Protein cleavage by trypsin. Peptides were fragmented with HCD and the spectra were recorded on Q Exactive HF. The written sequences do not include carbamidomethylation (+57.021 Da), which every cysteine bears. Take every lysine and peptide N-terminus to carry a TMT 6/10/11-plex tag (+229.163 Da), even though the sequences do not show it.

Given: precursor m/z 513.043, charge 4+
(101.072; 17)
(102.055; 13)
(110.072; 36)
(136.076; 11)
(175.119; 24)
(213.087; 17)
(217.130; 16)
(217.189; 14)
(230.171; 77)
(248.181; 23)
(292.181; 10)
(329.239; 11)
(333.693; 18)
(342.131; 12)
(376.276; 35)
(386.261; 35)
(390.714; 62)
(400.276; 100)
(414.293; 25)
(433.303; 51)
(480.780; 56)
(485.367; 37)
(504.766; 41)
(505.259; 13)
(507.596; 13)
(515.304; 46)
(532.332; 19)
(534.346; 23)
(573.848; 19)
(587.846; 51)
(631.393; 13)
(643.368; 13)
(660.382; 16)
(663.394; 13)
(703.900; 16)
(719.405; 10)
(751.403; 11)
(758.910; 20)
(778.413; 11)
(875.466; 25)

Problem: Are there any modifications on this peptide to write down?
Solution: Nope.

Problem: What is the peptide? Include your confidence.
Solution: GVEQSSKPDETGK
How sure: firm, 99%

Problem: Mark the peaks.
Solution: imm Q = 101.072; imm E = 102.055; tag ion = 230.171; internal PDE = 342.131; y1 = 376.276; b2 = 386.261; y2 = 433.303; b3 = 515.304; internal SSK = 532.332; y3 = 534.346; b7^2 = 587.846; b4 = 643.368; y8^2 = 660.382; y4 = 663.394; y9^2 = 703.900; y5 = 778.413; y6 = 875.466

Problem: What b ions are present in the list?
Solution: b2, b3, b4 and b7.

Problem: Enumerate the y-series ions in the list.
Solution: y1, y2, y3, y4, y5, y6, y8 and y9.

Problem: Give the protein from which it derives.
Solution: Zinc finger protein 638 (Zfp638, A0ABK0LYF2), residues 1456 to 1468 (other genes whose proteins hold it: 1).

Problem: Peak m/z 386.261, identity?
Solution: The annotation at m/z 386.261 is b2, which stands for the first 2 residues (GV), charge 1+.